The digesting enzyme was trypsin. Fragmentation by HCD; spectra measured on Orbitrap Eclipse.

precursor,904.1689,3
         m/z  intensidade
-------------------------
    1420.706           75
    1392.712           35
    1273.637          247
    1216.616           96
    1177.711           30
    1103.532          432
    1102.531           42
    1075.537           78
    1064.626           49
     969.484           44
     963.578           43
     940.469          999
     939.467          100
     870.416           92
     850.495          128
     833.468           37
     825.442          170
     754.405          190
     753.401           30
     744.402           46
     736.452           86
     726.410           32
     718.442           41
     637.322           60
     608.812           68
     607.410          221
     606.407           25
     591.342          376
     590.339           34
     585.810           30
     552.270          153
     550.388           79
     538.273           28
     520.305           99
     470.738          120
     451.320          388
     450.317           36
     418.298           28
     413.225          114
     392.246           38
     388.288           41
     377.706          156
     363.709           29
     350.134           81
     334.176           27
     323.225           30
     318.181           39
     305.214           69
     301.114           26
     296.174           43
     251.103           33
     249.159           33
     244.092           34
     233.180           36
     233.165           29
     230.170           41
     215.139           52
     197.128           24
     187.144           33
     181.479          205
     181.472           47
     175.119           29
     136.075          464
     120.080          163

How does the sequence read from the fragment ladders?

The precursor sits at m/z 904.1689 with charge 3+, so the neutral mass is 2709.485 Da.

y series, read from the C-terminus, starting from water plus a proton (19.018):
y1 451.320: +432.302 = K(+304.21)
y2 550.388: +99.068 = V
y3 607.410: +57.022 = G
y4 736.452: +129.042 = E
y5 850.495: +114.043 = N
y6 963.578: +113.083 = L/I
y7 1064.626: +101.048 = T
y8 1177.711: +113.085 = L/I
Final y -> MH+: 1532.78 = a gap of unknown composition

b ladder, starting at 1.007 for a proton, read from the N-terminus:
b1 392.246: +391.239 = S with the terminal +304.21
b2 520.305: +128.059 = Q
b3 591.342: +71.037 = A
b4 754.405: +163.063 = Y
b5 825.442: +71.037 = A
b6 940.469: +115.027 = D
b7 1103.532: +163.063 = Y
b8 1216.616: +113.084 = L/I
b9 1273.637: +57.021 = G
b10 1420.706: +147.069 = F

Joining the ladders at b 1420.706 and y 1177.711: 113.08 = L/I

Answer: the peptide is (tmtpro)-SQAYADYIGFILTLNEGVK(tmtpro), with calculated mass 2709.487 Da. The masses do not tell L from I, so that choice is not read from the ladders.

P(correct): 99%
Fragment matches: imm. F (120.080), imm. Y (136.075), internal LT-CO (187.144), internal LT-H2O (197.128), internal LT (215.139), internal NE (244.092), internal NEG (301.114), tag ion (305.214), internal IGF (318.181), internal YIG (334.176), internal YAD (350.134), b1 (392.246), y1 (451.320), b2 (520.305), y2 (550.388), b3 (591.342), y3 (607.410), y4-H2O (718.442), a4 (726.410), y4 (736.452), b4 (754.405), b5 (825.442), y5-NH3 (833.468), y5 (850.495), b6 (940.469), y6 (963.578), y7 (1064.626), a7 (1075.537), b7 (1103.532), y8 (1177.711), b8 (1216.616), b9 (1273.637), a10 (1392.712), b10 (1420.706)